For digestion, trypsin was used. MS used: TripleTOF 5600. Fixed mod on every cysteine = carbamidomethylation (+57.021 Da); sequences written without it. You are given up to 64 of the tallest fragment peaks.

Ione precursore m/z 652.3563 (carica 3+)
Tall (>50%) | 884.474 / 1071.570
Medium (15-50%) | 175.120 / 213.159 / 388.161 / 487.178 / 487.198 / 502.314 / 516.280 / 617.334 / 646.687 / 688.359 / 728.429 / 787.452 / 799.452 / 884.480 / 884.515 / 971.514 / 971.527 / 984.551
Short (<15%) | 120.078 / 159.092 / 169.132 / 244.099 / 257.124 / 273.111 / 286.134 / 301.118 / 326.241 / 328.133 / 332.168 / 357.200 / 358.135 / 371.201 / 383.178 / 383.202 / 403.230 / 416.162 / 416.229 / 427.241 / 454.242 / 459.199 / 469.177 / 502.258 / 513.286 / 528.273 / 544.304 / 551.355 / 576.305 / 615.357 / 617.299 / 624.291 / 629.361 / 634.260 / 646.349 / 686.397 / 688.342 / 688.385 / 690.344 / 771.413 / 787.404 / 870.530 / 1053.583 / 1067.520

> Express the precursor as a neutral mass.
From (m/z − 1.00728) × 3 we get 1954.047 Da.

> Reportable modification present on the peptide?
Yes, it carries oxidation on M4.

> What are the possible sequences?
#1 VLLM[Oxidation]AALAANSPVADVIDR [99%]

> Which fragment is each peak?
y1 at 175.120 | b2 at 213.159 | int AAN at 257.124 | y2-NH3 at 273.111 | int VAD at 286.134 | b3 at 326.241 | int LM[Oxidation]A at 332.168 | y3 at 403.230 | y4 at 502.314 | b5 at 544.304 | b6-CH4SO at 551.355 | b6 at 615.357 | y5 at 617.334 | parent-H2O^3 at 646.349 | parent-NH3^3 at 646.687 | y6 at 688.359 | b7 at 728.429 | y7 at 787.452 | b8 at 799.452 | b9 at 870.530 | y8 at 884.480 | y9 at 971.514 | b10 at 984.551 | b11-H2O at 1053.583 | y10-H2O at 1067.520 | b11 at 1071.570

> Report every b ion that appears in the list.
b2, b3, b5, b6, b7, b8, b9, b10 and b11.

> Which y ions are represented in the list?
y1, y3, y4, y5, y6, y7, y8 and y9.

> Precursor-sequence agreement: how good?
The m/z calculates to 652.3592, so the error is -4.4 ppm.